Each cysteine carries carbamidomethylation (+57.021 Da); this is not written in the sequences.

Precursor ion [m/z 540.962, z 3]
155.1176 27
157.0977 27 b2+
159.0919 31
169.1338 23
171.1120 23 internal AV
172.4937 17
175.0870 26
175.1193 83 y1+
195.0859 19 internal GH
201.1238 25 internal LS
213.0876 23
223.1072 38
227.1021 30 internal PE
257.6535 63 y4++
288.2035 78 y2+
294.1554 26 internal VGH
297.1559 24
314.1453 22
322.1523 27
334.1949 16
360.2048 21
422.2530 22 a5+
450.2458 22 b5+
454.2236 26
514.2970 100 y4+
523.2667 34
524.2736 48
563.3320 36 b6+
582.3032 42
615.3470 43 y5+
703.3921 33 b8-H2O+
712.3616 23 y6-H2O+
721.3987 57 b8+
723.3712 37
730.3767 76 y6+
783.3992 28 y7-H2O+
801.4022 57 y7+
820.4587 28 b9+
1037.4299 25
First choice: GVVGHLSAVADTPELR [99%]
Formula: C70H117N21O23; Calculated mass: 1619.8631 Da; Share of listed intensity explained: 64%; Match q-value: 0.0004; Source protein: oligopeptidase A (prlC, Q1LP49); Protein's organism: Cupriavidus metallidurans; Neutral mass: 1619.864 Da; Residues the ladder does not order: G1-V2, V3-H5, S7-A8, P13-E14

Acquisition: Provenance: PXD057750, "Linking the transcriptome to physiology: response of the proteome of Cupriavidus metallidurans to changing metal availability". In terms of species, the sample is from Cupriavidus metallidurans CH34. Sample conditions: medium: Tris-buffered mineral salt medium with sodium gluconate. Digest: trypsin. MS instrument: Orbitrap Exploris 480 | fragmentation: HCD.